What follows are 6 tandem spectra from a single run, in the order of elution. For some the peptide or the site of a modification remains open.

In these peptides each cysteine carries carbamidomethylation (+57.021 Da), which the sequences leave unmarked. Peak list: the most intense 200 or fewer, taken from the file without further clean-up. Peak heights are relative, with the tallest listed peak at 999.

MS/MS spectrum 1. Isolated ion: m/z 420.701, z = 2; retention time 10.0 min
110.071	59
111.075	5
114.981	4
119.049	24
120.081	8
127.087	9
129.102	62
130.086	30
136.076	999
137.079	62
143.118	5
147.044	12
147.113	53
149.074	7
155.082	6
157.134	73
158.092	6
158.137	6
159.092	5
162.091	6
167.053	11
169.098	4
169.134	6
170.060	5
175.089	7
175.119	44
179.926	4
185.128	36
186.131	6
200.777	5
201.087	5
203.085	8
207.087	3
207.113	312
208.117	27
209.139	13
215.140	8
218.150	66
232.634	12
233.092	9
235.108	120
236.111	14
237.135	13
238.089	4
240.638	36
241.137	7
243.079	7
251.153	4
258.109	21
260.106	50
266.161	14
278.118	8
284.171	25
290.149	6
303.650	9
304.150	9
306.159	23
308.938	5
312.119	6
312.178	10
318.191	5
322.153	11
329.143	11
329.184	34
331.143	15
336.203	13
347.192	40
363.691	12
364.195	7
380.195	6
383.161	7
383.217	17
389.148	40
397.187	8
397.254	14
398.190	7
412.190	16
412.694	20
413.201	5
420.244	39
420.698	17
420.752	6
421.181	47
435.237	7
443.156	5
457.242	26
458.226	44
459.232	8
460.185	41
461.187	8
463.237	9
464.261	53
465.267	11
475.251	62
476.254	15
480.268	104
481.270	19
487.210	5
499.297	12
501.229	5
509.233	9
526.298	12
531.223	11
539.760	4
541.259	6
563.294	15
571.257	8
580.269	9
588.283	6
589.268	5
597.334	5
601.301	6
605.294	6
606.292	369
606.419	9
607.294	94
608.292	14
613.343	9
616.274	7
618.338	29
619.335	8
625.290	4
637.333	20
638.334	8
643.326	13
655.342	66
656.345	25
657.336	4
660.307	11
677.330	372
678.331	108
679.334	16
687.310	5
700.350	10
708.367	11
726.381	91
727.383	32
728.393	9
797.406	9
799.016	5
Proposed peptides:
* YAMQEAK, 99%
Peptide ends: one end was not made by the enzyme
Peak identities:
| m/z | ion |
|---|---|
| 147.113 | y(1) |
| 218.150 | y(2) |
| 347.192 | y(3) |
| 475.251 | y(4) |
| 606.292 | y(5) |
| 303.650 | y(5)^2 |
| 677.330 | y(6) |
| 235.108 | b(2) |
| 129.102 | y(1)-H2O |
| 130.086 | y(1)-NH3 |
| 329.184 | y(3)-H2O |
| 457.242 | y(4)-H2O |
| 458.226 | y(4)-NH3 |
| 588.283 | y(5)-H2O |
| 589.268 | y(5)-NH3 |
| 660.307 | y(6)-NH3 |
| 207.113 | a(2) |
| 412.190 | p-NH3^2 |
| 420.698 | p^2 |
| 175.089 | internal AM-CO |
| 201.087 | internal EA |
| 203.085 | internal AM |
| 258.109 | internal QE |
| 260.106 | internal MQ |
| 329.143 | internal QEA |
| 331.143 | internal AMQ |
| 389.148 | internal MQE |
| 460.185 | internal AMQE |
| 136.076 | immonium Y |
| 137.079 | immonium Y 13C |
| 208.117 | a(2) 13C |
| 236.111 | b(2) 13C |
| 459.232 | y(4)-NH3 13C |
| 461.187 | internal AMQE 13C |
| 476.254 | y(4) 13C |
| 607.294 | y(5) 13C |
| 608.292 | y(5) 13C2 |
| 678.331 | y(6) 13C |
| 679.334 | y(6) 13C2 |

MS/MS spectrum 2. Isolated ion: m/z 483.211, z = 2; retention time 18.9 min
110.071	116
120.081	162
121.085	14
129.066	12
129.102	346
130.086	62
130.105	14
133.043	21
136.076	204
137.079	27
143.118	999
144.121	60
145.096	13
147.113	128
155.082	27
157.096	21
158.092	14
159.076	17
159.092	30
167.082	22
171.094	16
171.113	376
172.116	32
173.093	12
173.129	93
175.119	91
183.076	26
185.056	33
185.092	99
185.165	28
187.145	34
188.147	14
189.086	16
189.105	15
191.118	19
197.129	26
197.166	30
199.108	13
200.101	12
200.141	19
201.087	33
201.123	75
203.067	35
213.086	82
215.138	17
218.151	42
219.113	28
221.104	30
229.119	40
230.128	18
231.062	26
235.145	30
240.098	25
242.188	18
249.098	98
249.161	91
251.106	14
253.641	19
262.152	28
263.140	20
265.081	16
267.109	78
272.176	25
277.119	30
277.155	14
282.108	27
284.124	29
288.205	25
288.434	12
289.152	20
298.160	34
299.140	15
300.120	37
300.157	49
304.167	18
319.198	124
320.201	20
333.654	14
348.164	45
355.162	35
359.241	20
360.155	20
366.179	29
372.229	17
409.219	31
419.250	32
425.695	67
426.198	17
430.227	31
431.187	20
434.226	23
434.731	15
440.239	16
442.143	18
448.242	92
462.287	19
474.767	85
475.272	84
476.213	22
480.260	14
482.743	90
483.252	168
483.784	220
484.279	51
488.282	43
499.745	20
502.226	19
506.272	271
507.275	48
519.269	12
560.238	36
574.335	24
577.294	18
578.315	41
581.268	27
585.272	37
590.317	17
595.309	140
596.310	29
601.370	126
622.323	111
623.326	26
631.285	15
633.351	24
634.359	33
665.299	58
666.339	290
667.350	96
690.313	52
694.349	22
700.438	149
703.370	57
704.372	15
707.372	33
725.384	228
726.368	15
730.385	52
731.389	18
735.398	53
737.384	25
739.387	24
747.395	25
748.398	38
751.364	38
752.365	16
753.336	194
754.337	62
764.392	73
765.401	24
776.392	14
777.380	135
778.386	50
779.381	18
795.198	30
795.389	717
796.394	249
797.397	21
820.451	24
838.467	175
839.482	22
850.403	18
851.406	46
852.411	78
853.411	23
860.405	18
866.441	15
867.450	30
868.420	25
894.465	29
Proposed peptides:
* DPSCPFSR, 90%
Peptide ends: one end was not made by the enzyme
Peak identities:
| m/z | ion |
|---|---|
| 175.119 | y(1) |
| 262.152 | y(2) |
| 409.219 | y(3) |
| 506.272 | y(4) |
| 253.641 | y(4)^2 |
| 333.654 | y(5)^2 |
| 753.336 | y(6) |
| 425.695 | y(7)^2 |
| 213.086 | b(2) |
| 300.120 | b(3) |
| 158.092 | y(1)-NH3 |
| 282.108 | b(3)-H2O |
| 442.143 | b(4)-H2O |
| 185.092 | a(2) |
| 120.081 | immonium F |
| 133.043 | immonium C(cam) |
| 121.085 | immonium F 13C |
| 426.198 | y(7)^2 13C |
| 507.275 | y(4) 13C |
| 754.337 | y(6) 13C |

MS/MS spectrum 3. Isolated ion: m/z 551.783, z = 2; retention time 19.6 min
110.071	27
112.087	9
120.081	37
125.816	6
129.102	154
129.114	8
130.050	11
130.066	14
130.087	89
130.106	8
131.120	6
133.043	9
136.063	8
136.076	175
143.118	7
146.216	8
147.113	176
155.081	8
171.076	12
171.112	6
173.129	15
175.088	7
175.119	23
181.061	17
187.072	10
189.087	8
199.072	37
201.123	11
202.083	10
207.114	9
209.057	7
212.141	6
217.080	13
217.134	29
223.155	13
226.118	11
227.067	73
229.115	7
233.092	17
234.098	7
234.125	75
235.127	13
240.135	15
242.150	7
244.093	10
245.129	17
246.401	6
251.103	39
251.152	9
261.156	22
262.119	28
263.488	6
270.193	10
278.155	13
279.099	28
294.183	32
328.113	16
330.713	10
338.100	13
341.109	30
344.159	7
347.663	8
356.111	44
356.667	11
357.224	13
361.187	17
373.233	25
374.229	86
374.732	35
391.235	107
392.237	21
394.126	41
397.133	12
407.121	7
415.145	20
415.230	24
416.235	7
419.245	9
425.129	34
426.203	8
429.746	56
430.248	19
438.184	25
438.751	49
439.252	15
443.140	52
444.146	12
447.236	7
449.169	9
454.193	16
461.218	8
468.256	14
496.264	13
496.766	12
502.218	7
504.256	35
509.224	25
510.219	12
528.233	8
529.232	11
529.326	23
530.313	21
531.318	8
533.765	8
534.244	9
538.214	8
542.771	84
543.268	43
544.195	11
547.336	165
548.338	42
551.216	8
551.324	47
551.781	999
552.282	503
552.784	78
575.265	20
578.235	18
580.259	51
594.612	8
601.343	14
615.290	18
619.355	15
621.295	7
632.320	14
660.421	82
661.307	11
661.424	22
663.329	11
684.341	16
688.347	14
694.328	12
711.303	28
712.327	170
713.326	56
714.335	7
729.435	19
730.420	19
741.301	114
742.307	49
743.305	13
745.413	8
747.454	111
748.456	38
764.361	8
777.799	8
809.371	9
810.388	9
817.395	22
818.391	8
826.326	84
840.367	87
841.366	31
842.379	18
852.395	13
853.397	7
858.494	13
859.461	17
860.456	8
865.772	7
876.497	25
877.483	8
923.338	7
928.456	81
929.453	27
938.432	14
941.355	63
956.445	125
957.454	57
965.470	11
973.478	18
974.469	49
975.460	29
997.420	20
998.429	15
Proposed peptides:
* E[Dehydrated]DESIRPFK, 75%
* ED[Dehydrated]ESIRPFK, 15%
Peak identities (top candidate):
| m/z | ion |
|---|---|
| 147.113 | y(1) |
| 294.183 | y(2) |
| 391.235 | y(3) |
| 547.336 | y(4) |
| 660.421 | y(5) |
| 330.713 | y(5)^2 |
| 747.454 | y(6) |
| 374.229 | y(6)^2 |
| 876.497 | y(7) |
| 438.751 | y(7)^2 |
| 496.264 | y(8)^2 |
| 227.067 | b(2) |
| 356.111 | b(3) |
| 443.140 | b(4) |
| 712.327 | b(6) |
| 356.667 | b(6)^2 |
| 956.445 | b(8) |
| 129.102 | y(1)-H2O |
| 130.087 | y(1)-NH3 |
| 529.326 | y(4)-H2O |
| 530.313 | y(4)-NH3 |
| 729.435 | y(6)-H2O |
| 730.420 | y(6)-NH3 |
| 859.461 | y(7)-NH3 |
| 429.746 | y(7)-H2O^2 |
| 209.057 | b(2)-H2O |
| 338.100 | b(3)-H2O |
| 425.129 | b(4)-H2O |
| 538.214 | b(5)-H2O |
| 347.663 | b(6)-H2O^2 |
| 938.432 | b(8)-H2O |
| 199.072 | a(2) |
| 328.113 | a(3) |
| 415.145 | a(4) |
| 928.456 | a(8) |
| 542.771 | p-H2O^2 |
| 551.781 | p^2 |
| 173.129 | internal SI-CO |
| 189.087 | internal ES-CO |
| 201.123 | internal SI |
| 217.080 | internal ES |
| 217.134 | internal PF-CO |
| 245.129 | internal PF |
| 270.193 | internal IR |
| 357.224 | internal SIR |
| 112.087 | immonium R-NH3 |
| 120.081 | immonium F |
| 129.114 | immonium R |
| 374.732 | y(6)^2 13C |
| 392.237 | y(3) 13C |
| 430.248 | y(7)-H2O^2 13C |
| 439.252 | y(7)^2 13C |
| 444.146 | b(4) 13C |
| 496.766 | y(8)^2 13C |
| 531.318 | y(4)-NH3 13C |
| 543.268 | p-H2O^2 13C |
| 548.338 | y(4) 13C |
| 552.282 | p^2 13C |
| 552.784 | p^2 13C2 |
| 661.424 | y(5) 13C |
| 713.326 | b(6) 13C |
| 714.335 | b(6) 13C2 |
| 748.456 | y(6) 13C |
| 929.453 | a(8) 13C |
| 957.454 | b(8) 13C |

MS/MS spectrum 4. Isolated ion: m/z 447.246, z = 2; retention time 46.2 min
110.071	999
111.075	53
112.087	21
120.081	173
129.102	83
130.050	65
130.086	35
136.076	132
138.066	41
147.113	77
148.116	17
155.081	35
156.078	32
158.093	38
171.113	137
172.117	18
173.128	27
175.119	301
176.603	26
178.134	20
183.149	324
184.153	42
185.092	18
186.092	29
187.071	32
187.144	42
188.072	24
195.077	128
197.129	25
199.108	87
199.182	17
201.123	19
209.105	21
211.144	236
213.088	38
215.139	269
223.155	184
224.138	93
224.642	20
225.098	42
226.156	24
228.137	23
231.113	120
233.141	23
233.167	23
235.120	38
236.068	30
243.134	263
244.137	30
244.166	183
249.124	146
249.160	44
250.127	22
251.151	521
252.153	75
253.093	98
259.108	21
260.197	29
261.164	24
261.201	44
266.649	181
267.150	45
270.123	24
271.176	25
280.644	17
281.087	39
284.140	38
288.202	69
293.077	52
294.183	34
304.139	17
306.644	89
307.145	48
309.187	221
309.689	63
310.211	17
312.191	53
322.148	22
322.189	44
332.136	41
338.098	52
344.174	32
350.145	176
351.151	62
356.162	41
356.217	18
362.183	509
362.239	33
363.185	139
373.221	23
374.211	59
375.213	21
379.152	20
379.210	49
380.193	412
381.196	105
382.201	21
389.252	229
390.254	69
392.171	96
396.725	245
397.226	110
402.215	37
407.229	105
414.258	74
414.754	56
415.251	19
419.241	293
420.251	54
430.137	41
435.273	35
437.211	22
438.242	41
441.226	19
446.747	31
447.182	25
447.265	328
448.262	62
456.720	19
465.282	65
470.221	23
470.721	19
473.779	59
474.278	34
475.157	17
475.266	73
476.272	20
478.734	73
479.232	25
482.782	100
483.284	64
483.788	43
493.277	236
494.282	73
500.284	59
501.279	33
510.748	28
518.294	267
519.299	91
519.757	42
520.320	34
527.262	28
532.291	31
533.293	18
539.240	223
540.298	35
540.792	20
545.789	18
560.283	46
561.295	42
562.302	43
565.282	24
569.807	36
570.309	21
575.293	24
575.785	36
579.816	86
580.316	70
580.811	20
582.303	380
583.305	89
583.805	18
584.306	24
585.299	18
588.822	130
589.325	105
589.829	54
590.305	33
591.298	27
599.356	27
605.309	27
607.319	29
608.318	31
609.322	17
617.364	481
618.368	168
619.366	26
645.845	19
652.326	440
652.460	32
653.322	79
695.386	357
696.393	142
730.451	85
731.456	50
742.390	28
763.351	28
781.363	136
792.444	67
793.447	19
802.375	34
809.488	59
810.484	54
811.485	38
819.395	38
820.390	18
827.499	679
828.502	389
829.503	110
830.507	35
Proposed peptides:
* TPLYPFR, 99%
Peptide ends: one end was not made by the enzyme
Peak identities:
| m/z | ion |
|---|---|
| 175.119 | y(1) |
| 322.189 | y(2) |
| 419.241 | y(3) |
| 582.303 | y(4) |
| 695.386 | y(5) |
| 792.444 | y(6) |
| 396.725 | y(6)^2 |
| 199.108 | b(2) |
| 312.191 | b(3) |
| 158.093 | y(1)-NH3 |
| 402.215 | y(3)-NH3 |
| 565.282 | y(4)-NH3 |
| 294.183 | b(3)-H2O |
| 171.113 | a(2) |
| 438.242 | p-H2O^2 |
| 112.087 | immonium R-NH3 |
| 120.081 | immonium F |
| 136.076 | immonium Y |
| 172.117 | a(2) 13C |
| 397.226 | y(6)^2 13C |
| 583.305 | y(4) 13C |
| 584.306 | y(4) 13C2 |
| 696.393 | y(5) 13C |
| 793.447 | y(6) 13C |

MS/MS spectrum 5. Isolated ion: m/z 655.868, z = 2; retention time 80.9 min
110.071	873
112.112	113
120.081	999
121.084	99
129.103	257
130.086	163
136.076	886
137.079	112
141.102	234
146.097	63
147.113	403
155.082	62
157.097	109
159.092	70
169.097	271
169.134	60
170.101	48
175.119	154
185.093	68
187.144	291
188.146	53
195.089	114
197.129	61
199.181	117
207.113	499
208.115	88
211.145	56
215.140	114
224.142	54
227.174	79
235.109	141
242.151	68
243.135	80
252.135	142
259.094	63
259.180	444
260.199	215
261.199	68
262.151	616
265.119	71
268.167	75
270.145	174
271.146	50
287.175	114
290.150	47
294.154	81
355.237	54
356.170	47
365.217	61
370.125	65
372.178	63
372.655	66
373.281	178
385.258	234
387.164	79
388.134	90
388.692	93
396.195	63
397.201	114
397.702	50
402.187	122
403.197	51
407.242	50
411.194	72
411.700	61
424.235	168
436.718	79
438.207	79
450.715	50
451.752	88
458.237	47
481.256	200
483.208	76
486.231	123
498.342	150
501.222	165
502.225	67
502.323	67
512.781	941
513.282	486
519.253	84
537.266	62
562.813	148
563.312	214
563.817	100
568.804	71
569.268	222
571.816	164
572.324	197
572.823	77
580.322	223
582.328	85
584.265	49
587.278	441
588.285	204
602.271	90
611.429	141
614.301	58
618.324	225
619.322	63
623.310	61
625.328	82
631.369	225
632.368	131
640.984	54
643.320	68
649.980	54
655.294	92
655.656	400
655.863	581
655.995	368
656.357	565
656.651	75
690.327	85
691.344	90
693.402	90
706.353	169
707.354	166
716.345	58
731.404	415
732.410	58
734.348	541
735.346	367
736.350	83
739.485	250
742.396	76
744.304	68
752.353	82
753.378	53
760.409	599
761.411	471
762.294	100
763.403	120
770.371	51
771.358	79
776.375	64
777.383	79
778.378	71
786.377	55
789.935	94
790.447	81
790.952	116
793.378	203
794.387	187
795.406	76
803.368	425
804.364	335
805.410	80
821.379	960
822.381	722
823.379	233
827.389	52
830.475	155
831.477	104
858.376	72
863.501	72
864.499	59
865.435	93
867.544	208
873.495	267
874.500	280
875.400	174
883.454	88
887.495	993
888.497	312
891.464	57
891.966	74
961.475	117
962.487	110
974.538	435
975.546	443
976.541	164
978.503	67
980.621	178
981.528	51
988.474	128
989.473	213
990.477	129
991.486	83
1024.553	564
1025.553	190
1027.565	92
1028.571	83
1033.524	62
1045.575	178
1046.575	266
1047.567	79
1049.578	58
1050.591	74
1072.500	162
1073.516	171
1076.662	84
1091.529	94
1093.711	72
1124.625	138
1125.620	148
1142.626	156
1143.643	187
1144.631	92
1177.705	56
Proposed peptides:
* [Delta:H(2)C(2)]-FLHGVIVAADSR, 40%
Peak identities:
| m/z | ion |
|---|---|
| 175.119 | y(1) |
| 262.151 | y(2) |
| 519.253 | y(5) |
| 618.324 | y(6) |
| 731.404 | y(7) |
| 830.475 | y(8) |
| 887.495 | y(9) |
| 1024.553 | y(10) |
| 512.781 | y(10)^2 |
| 287.175 | b(2) |
| 424.235 | b(3) |
| 481.256 | b(4) |
| 580.322 | b(5) |
| 693.402 | b(6) |
| 1049.578 | b(10) |
| 568.804 | b(11)^2 |
| 146.097 | a(1) |
| 259.180 | a(2) |
| 655.863 | p^2 |
| 242.151 | internal VAA |
| 294.154 | internal HGV |
| 355.237 | internal IVAA |
| 407.242 | internal LHGV |
| 110.071 | immonium H |
| 120.081 | immonium F |
| 121.084 | immonium F 13C |
| 513.282 | y(10)^2 13C |
| 619.322 | y(6) 13C |
| 732.410 | y(7) 13C |
| 831.477 | y(8) 13C |
| 888.497 | y(9) 13C |
| 1025.553 | y(10) 13C |
| 1050.591 | b(10) 13C |

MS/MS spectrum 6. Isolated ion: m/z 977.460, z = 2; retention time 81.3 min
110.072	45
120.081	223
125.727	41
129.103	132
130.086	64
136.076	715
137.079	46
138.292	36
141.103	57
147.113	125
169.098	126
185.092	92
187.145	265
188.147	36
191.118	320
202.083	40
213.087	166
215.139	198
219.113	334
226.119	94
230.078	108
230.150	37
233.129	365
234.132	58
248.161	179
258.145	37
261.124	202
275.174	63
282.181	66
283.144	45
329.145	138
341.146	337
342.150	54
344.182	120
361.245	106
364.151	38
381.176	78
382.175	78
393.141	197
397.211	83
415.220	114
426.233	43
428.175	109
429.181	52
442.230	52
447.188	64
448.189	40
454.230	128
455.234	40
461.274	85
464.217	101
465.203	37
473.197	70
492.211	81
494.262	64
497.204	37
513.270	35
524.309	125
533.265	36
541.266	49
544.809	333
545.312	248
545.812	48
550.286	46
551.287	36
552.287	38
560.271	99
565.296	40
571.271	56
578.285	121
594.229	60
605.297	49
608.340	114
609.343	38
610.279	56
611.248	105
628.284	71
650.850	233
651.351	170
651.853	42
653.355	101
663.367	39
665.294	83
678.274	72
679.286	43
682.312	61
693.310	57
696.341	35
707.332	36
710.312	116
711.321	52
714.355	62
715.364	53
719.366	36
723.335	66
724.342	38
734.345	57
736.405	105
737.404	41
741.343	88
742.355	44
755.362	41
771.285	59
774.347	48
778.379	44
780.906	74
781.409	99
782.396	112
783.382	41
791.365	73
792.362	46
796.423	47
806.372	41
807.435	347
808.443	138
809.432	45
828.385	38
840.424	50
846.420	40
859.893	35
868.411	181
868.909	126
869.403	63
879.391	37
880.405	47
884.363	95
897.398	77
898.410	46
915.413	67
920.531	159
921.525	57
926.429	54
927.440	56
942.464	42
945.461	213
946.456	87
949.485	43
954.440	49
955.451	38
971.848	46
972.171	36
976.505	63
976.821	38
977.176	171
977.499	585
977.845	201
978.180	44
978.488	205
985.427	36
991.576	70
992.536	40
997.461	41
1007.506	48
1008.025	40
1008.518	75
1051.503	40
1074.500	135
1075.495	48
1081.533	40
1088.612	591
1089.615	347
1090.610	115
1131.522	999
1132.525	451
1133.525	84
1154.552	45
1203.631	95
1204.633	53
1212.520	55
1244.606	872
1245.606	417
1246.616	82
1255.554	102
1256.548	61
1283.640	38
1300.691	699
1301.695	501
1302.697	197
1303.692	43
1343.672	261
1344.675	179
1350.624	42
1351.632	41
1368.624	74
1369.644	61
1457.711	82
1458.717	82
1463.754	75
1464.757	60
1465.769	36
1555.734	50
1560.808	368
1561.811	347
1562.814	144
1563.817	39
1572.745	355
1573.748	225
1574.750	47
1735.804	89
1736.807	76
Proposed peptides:
* AFYN[Deamidated]NVLGEYEEYITK, 60%
* AFYNN[Deamidated]VLGEYEEYITK, 40%
Peak identities (top candidate):
| m/z | ion |
|---|---|
| 147.113 | y(1) |
| 248.161 | y(2) |
| 361.245 | y(3) |
| 524.309 | y(4) |
| 653.355 | y(5) |
| 782.396 | y(6) |
| 945.461 | y(7) |
| 1074.500 | y(8) |
| 1131.522 | y(9) |
| 1244.606 | y(10) |
| 1343.672 | y(11) |
| 1457.711 | y(12) |
| 1572.745 | y(13) |
| 1735.804 | y(14) |
| 868.411 | y(14)^2 |
| 219.113 | b(2) |
| 497.204 | b(4) |
| 611.248 | b(5) |
| 710.312 | b(6) |
| 129.103 | y(1)-H2O |
| 130.086 | y(1)-NH3 |
| 230.150 | y(2)-H2O |
| 927.440 | y(7)-H2O |
| 1555.734 | y(13)-NH3 |
| 859.893 | y(14)-NH3^2 |
| 806.372 | b(7)-NH3 |
| 191.118 | a(2) |
| 329.145 | internal N[Deamidated]NV |
| 393.141 | internal YN[Deamidated]N |
| 442.230 | internal N[Deamidated]NVL |
| 492.211 | internal YN[Deamidated]NV |
| 120.081 | immonium F |
| 136.076 | immonium Y |
| 137.079 | immonium Y 13C |
| 711.321 | b(6) 13C |
| 868.909 | y(14)^2 13C |
| 869.403 | y(14)^2 13C2 |
| 946.456 | y(7) 13C |
| 1075.495 | y(8) 13C |
| 1132.525 | y(9) 13C |
| 1133.525 | y(9) 13C2 |
| 1245.606 | y(10) 13C |
| 1246.616 | y(10) 13C2 |
| 1344.675 | y(11) 13C |
| 1458.717 | y(12) 13C |
| 1573.748 | y(13) 13C |
| 1574.750 | y(13) 13C2 |
| 1736.807 | y(14) 13C |

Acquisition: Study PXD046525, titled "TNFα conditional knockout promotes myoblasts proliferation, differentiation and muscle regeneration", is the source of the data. The sample was obtained from Mus musculus. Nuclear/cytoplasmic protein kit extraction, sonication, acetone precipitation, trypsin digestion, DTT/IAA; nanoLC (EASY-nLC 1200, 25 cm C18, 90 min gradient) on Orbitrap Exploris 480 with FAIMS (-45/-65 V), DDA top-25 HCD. Experimental condition: material: primary myoblasts; genotype: floxed control (Tnf flox); time: 2 days differentiation; extract: cytoplasmic protein fraction. Cleavage enzyme: trypsin. Instrument used: Orbitrap Exploris 480. Fragmentation used: HCD.